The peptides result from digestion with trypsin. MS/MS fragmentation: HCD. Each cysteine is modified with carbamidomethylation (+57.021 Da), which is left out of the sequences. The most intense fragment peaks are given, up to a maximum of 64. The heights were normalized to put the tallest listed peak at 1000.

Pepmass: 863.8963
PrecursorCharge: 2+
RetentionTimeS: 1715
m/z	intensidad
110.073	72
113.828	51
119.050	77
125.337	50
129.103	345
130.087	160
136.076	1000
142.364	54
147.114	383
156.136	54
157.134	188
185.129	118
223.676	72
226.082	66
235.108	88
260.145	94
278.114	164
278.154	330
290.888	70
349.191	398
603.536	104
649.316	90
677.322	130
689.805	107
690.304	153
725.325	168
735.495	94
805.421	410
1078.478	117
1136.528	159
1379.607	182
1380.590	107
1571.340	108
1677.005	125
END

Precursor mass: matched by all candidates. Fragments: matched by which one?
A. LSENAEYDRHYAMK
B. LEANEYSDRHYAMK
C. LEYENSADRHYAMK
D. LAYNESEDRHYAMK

(D)
Looking at matched b and y ions, we get 8 for A, 8 for B, 8 for C and 12 for D.

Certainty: high, 99%
Annotation:
* 136.08 = immonium Y
* 805.42 = y(6)
* 349.19 = y(3)
* 147.11 = y(1)
* 129.10 = y(1)-H2O
* 278.15 = y(2)
* 157.13 = a(2)
* 1379.61 = y(11)
* 725.33 = b(12) 2+
* 278.11 = internal YN
* 130.09 = y(1)-NH3
* 1136.53 = y(9)
* 690.30 = y(11) 2+
* 185.13 = b(2)
* 1078.48 = b(9)
* 689.81 = b(11) 2+
* 260.15 = y(2)-H2O
* 649.32 = y(5)
* 235.11 = internal AY
* 110.07 = immonium H